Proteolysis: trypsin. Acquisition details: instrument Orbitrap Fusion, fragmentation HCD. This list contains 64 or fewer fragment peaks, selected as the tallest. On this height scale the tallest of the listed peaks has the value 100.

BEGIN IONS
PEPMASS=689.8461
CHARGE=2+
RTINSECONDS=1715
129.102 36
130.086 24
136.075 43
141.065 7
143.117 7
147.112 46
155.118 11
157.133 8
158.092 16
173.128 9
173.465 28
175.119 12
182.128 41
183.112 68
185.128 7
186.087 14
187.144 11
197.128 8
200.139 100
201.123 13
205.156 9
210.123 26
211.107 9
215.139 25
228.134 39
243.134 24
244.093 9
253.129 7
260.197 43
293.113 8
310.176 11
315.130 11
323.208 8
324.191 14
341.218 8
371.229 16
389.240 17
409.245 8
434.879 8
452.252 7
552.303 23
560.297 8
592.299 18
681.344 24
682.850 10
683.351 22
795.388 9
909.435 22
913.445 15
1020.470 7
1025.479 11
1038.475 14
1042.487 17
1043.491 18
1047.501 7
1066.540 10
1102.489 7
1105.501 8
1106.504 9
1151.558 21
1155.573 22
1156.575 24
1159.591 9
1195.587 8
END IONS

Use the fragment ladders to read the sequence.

Precursor m/z 689.8461 at 2+ works out to 1377.678 Da neutral mass.

Here is the y series, read from the C-terminus and starting from water plus a proton (19.018):
y1 147.112: +128.094 = K
y2 260.197: +113.085 = L/I
y3 389.240: +129.043 = E
y4 552.303: +163.063 = Y
y5 681.344: +129.041 = E
y6 795.388: +114.044 = N
y7 909.435: +114.047 = N
y8 1038.475: +129.040 = E
y9 1151.558: +113.083 = L/I
Taking the last y ion from MH+ leaves 227.13 = possibly A + R, or L/I + N, or Q + V (order not shown)

With a proton (1.007) as the starting point, the b ladder from the N-terminus reads:
b2 228.134: +227.127 = possibly A + R, or L/I + N, or Q + V (order not shown)
b3 341.218: +113.084 = L/I

So far the sequence reads [gap 227.127]LENNEYELK, with masses in place of the unread parts. L is written for L/I.

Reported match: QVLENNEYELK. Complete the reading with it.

QV accounts for the 227.127 gap (calc. 227.127).
Its calculated mass is 1377.678 Da, and the precursor gives 1377.678.

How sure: confident
Ions assigned: y1-H2O at 129.102, y1-NH3 at 130.086, Imm-Y at 136.075, y1 at 147.112, a2 at 200.139, b2-H2O at 210.123, b2-NH3 at 211.107, LE-CO internal at 215.139, b2 at 228.134, LE internal at 243.134, EN internal at 244.093, y2 at 260.197, EY internal at 293.113, b3-H2O at 323.208, b3-NH3 at 324.191, b3 at 341.218, y3-H2O at 371.229, y3 at 389.240, b4-H2O at 452.252, y4 at 552.303, y5 at 681.344, y6 at 795.388, y7 at 909.435, y8-H2O at 1020.470, y8 at 1038.475, y9 at 1151.558
Likely also present: NAETDEVNVVYK [z=2] - b2 at 186.087, y2 at 310.176, b3 at 315.130, y3 at 409.245, y9 at 1066.540, y10 at 1195.587